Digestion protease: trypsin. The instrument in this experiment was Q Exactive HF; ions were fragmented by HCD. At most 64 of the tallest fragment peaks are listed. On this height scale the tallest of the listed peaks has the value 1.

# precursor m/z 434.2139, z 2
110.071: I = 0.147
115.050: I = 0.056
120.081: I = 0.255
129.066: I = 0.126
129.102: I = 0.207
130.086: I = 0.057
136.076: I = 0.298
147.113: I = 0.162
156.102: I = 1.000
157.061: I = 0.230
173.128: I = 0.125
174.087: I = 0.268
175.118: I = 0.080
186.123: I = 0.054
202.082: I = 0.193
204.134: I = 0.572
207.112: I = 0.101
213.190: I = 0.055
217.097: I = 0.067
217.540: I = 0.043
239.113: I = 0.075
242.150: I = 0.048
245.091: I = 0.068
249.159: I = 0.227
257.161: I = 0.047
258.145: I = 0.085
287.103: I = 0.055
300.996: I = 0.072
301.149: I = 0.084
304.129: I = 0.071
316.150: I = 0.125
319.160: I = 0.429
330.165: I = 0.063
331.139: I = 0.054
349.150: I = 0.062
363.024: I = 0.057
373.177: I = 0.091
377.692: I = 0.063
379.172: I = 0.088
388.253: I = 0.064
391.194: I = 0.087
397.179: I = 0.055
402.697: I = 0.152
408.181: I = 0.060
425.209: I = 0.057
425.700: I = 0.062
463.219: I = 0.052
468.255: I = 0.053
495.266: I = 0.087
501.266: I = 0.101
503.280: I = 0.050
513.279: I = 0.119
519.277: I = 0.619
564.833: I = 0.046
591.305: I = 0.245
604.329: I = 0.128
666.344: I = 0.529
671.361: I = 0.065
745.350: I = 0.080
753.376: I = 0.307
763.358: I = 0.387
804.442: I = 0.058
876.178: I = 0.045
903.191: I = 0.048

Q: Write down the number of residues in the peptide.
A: Residue count: 7.

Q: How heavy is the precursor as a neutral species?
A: 866.413 Da, calculated as (m/z − 1.00728) × 2.

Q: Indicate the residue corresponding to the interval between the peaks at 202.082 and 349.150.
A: That is a gap of 147.068, so it matches phenylalanine (F) (residue mass 147.068).

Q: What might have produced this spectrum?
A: NSFK[Lactyl]DGK, probable

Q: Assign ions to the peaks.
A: 120.081 = imm F; 129.102 = y1-H2O; 130.086 = y1-NH3; 147.113 = y1; 174.087 = a2; 186.123 = y2-H2O; 202.082 = b2; 204.134 = y2; 301.149 = y3-H2O; 316.150 = internal K[Lactyl]D; 319.160 = y3; 331.139 = b3-H2O; 349.150 = b3; 425.209 = p-H2O^2; 425.700 = p-NH3^2; 463.219 = internal FK[Lactyl]D; 501.266 = y4-H2O; 519.277 = y4; 666.344 = y5; 753.376 = y6